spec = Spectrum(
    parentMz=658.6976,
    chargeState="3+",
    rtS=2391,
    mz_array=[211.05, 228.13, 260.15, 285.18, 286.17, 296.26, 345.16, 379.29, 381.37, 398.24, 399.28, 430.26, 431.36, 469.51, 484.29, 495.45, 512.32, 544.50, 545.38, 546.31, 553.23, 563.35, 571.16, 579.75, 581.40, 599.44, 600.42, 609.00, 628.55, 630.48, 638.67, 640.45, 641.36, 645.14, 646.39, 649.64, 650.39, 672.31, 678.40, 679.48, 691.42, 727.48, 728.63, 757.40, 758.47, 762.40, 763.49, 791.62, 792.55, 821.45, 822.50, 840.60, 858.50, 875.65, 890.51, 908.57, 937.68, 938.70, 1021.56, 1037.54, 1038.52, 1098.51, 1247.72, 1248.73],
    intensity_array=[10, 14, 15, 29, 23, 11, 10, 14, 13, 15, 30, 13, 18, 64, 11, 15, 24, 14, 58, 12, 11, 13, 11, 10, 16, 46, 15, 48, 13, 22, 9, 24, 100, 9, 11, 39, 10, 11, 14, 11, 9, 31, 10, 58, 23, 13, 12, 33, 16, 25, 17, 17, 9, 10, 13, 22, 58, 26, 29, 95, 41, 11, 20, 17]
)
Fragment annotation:
m/z 260.15: y2 or a2
m/z 398.24: b3-H2O
m/z 399.28: b3-NH3
m/z 469.51: y8^2+
m/z 545.38: b4
m/z 546.31: b4 13C
m/z 563.35: y14^3+
m/z 581.40: y5-H2O
m/z 599.44: y5
m/z 600.42: y5 13C
m/z 640.45: b5-H2O
m/z 641.36: b5-NH3
m/z 727.48: y6
m/z 728.63: y6 13C
m/z 821.45: b6
m/z 822.50: b6 13C
m/z 840.60: y7
m/z 890.51: b7-H2O
m/z 908.57: b7
m/z 937.68: y8
m/z 938.70: y8 13C
m/z 1037.54: b8
m/z 1038.52: b8 13C
m/z 1247.72: b10
m/z 1248.73: b10 13C
Candidates, best first:
* RMQEIYSEPIKPELIK - high, 99%
Chemical formula: C89H148N22O26S
Monoisotopic mass: 1973.0656 Da
Mass error: +2.7 ppm
Share of listed intensity explained: 54%
Cleavages seen: 8 of 15
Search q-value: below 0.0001
Observed mass: 1973.071 Da
Stretches of unproven order: R1-M2, Q3-E4, I5-Y6, P12-K16

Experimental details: The sample originates from Cutibacterium granulosum DSM 20700. The peptides come from proteins digested with trypsin. Run on Orbitrap Fusion Lumos, fragmented with CID. MS2 resolution: low (0.5 m/z tolerance).